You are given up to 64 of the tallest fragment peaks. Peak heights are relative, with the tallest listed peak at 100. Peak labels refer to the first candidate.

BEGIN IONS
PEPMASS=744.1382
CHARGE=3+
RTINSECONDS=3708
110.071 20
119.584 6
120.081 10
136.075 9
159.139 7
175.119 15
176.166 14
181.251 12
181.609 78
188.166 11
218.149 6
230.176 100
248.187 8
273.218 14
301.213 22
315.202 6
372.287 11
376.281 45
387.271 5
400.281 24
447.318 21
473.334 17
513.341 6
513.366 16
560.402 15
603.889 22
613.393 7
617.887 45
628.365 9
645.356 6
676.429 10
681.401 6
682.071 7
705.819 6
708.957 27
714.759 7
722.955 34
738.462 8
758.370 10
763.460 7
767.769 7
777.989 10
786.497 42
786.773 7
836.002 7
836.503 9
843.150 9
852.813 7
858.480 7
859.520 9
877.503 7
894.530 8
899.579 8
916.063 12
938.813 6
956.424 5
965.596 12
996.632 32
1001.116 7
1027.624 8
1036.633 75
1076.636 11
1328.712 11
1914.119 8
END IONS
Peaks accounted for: 376.281 y1 +K[+229.1629] | 447.318 y2 +A | 560.402 y3 +L | 786.497 y5 +PE | 899.579 y6 +L | 996.632 y7 +P | 777.989 y10²⁺ +SNK[+229.1629] | 859.520 y11²⁺ +Y | 916.063 y12²⁺ +I | 965.596 y13²⁺ +V | 301.213 b1 +[+229.1629]-A | 400.281 b2 +V | 513.366 b3 +I | 676.429 b4 +Y | 763.460 b5 +S | 877.503 b6 +N | 617.887 b7²⁺ +K[+229.1629] | 722.955 b9²⁺ +PL | 836.002 b11²⁺ +PE | 273.218 a1 | 372.287 a2 | 738.462 precursor-NH3³⁺ | 136.075 imm(Y) | 836.503 b11²⁺ isotope
ID: [+229.1629]-AVIYSNK[+229.1629]PLPELAK[+229.1629]
Estimated confidence: 99%
Modified residues: a TMT 6/10/11-plex tag on the N-terminus, a TMT 6/10/11-plex tag on K7 and a TMT 6/10/11-plex tag on K14 | Calculated mass: 2229.3705 Da | Mass error: +10.0 ppm | Share of listed intensity explained: 42% | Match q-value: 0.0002 | Species: Escherichia coli | Neutral mass: 2229.393 Da | Stretches of unproven order: P10-E11

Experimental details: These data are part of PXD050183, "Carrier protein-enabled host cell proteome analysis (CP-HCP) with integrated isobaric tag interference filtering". Sample species: Escherichia coli. Sample conditions: strain: DH5-alpha; material: cell lysate digest; medium: LB broth. The peptides come from proteins digested with trypsin. Data were collected with HCD fragmentation on Orbitrap Fusion.